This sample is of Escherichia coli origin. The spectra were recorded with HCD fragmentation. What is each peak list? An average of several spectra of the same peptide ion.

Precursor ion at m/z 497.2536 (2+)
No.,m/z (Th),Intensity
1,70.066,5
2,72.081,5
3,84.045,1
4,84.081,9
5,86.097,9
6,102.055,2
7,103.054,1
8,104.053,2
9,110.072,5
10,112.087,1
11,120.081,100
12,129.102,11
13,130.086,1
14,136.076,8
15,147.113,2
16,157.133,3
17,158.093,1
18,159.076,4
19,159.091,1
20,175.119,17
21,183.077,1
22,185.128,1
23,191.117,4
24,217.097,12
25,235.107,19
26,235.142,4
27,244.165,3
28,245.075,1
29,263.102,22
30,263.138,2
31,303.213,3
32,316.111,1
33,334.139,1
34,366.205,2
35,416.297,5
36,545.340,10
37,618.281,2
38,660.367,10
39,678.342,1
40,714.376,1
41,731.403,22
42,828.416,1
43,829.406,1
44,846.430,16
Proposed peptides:
1. FDADELKR, probability 0.99
Modifications: none; Monoisotopic mass: 992.4927 Da; From protein: Glycerophosphodiester phosphodiesterase, periplasmic (glpQ, P09394); Protein positions: 210-217; Taxon: Escherichia coli; Order not shown by the fragments: none
Assignments:
m/z 120.081: imm F
m/z 263.102: b2
m/z 731.403: y6
m/z 235.107: a2
m/z 175.119: y1
m/z 846.430: y7
m/z 545.340: y4
m/z 660.367: y5
m/z 86.097: imm L/I
m/z 84.081: imm K-NH3
m/z 416.297: y3
m/z 303.213: y2
m/z 102.055: imm E
m/z 366.205: y6^2
m/z 334.139: b3
m/z 828.416: y7-H2O
m/z 84.045: imm E-H2O
m/z 158.093: y1-NH3
m/z 316.111: int. ADE
m/z 714.376: y6-NH3
m/z 112.087: imm R-NH3
m/z 245.075: int. DE
m/z 829.406: y7-NH3